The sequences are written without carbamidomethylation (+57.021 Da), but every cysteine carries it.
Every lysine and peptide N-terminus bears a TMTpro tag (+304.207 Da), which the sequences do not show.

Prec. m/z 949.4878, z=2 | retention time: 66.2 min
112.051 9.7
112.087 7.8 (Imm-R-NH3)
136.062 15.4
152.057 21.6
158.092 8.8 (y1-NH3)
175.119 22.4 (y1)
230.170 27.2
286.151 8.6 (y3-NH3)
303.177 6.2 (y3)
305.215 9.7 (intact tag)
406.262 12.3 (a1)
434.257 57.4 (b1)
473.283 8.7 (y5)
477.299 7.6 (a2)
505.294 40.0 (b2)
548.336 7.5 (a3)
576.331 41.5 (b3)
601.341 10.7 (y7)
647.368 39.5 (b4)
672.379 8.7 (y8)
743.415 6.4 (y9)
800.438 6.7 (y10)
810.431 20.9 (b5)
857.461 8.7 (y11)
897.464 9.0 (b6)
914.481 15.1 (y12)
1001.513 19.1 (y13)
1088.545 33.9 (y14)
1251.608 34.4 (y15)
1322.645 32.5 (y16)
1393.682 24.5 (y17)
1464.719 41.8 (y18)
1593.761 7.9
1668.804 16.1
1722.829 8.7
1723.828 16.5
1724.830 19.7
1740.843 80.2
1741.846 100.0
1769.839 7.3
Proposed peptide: EAAAYSSGGGAAGAGLAGR - near certain, 99%
Precursor mass error: -0.2 ppm | Matched intensity: 62% | Cleavages seen: 15 of 18 | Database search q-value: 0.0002 | Protein match: Transcription factor GATA-4 (GATA4, P43694) | Protein positions: 128-146 | Protein's organism: Homo sapiens | Observed mass: 1896.961 Da

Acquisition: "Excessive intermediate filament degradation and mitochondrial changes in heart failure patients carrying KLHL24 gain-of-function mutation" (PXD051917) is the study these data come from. organism=Homo sapiens. The enzyme used for digestion was trypsin. Tandem mass spectra were obtained on Orbitrap Exploris 480 by means of HCD fragmentation.